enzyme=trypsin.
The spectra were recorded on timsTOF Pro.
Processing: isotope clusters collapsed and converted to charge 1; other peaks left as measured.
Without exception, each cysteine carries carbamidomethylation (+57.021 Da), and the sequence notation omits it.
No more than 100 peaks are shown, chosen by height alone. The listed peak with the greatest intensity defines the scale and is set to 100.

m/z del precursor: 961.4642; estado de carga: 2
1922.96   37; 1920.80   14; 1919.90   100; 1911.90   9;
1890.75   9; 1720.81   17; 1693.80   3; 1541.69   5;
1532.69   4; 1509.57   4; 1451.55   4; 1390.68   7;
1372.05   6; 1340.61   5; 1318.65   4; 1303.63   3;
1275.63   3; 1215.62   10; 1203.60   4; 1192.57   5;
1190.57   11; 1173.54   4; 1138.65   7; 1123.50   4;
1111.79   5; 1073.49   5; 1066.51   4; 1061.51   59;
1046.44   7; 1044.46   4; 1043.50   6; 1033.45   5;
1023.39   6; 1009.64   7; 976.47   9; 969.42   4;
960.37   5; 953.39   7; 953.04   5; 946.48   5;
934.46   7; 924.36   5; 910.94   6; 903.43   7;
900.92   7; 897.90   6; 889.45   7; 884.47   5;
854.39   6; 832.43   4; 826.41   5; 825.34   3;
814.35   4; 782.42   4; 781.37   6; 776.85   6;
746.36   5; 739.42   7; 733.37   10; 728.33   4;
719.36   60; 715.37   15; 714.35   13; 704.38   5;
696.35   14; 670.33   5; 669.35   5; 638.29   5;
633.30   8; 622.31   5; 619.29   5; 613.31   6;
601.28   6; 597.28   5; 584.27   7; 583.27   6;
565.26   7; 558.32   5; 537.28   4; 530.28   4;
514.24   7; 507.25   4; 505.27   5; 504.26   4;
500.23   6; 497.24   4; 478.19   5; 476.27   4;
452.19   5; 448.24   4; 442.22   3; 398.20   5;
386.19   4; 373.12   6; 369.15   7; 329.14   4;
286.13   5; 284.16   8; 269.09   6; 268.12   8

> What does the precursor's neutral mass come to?
Subtract 1.00728 from the m/z and multiply the result by 2: 1920.914 Da.

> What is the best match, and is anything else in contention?
VETTTSLEN[Deamidated]GGLPSSAETK (very high, 99%)

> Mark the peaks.
448.24 y4, 622.31 y6 +SS, 719.36 y7 +P, 832.43 y8 +L, 889.45 y9 +G, 946.48 y10 +G, 1061.51 y11 +N[Deamidated], 1190.57 y12 +E, 1303.63 y13 +L, 1390.68 y14 +S, 746.36 y15++ +T, 1693.80 y17 +TT, 619.29 b6, 976.47 b9 +LEN[Deamidated], 1033.45 b10 +G, 1203.60 b12 +GL, 1043.50 y11-H2O, 1044.46 y11-NH3, 1173.54 y12-NH3, 903.43 y18-NH3++, 514.24 b5-H2O, 601.28 b6-H2O, 714.35 b7-H2O

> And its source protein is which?
Clustered mitochondria protein homolog (Cluh, Q5SW19), residues 636 to 654.

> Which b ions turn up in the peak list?
b6, b9, b10 and b12.

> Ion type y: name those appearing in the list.
y4, y6, y7, y8, y9, y10, y11, y12, y13, y14, y15 and y17.

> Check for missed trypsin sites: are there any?
No.